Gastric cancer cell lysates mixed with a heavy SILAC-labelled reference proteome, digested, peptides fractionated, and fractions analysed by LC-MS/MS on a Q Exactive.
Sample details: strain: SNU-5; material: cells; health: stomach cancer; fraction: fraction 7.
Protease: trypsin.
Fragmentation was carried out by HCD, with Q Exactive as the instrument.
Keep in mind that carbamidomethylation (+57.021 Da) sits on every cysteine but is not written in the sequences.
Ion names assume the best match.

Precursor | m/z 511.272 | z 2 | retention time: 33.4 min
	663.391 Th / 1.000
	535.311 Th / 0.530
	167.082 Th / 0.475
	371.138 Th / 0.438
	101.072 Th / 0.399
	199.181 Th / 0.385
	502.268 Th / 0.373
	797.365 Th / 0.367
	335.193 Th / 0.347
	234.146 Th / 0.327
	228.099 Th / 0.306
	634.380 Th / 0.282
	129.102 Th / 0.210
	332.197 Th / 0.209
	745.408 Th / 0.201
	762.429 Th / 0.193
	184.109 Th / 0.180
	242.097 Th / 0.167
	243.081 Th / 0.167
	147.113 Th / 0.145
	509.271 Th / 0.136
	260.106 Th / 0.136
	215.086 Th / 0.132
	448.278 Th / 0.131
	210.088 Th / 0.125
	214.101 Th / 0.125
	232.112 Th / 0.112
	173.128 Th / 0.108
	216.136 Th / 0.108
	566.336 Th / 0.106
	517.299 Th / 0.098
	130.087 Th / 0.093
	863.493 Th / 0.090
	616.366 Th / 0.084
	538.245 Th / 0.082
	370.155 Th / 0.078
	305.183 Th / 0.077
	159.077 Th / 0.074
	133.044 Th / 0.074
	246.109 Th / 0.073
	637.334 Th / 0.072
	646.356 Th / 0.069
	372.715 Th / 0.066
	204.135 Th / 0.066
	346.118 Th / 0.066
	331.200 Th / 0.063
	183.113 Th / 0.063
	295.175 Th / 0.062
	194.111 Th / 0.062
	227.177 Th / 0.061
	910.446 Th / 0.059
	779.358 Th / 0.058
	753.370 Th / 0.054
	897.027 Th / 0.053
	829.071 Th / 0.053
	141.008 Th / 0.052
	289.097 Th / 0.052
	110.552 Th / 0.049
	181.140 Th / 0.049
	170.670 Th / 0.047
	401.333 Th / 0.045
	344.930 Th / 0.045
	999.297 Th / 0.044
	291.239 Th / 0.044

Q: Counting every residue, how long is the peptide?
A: Residue count: 9.

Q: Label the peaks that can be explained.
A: 147.113 y1 | 234.146 y2 | 335.193 y3 | 448.278 y4 | 535.311 y5 | 634.380 y6 | 260.106 b2 | 129.102 y1-H2O | 130.087 y1-NH3 | 216.136 y2-H2O | 517.299 y5-H2O | 616.366 y6-H2O | 745.408 y7-NH3 | 372.715 y7-H2O++ | 242.097 b2-H2O | 243.081 b2-NH3 | 370.155 b3-H2O | 371.138 b3-NH3 | 101.072 a1 | 232.112 a2 | 502.268 prec-H2O++

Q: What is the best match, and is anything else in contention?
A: QMQVSLTSK
Match probability: 99%
Alternative assignments: none in contention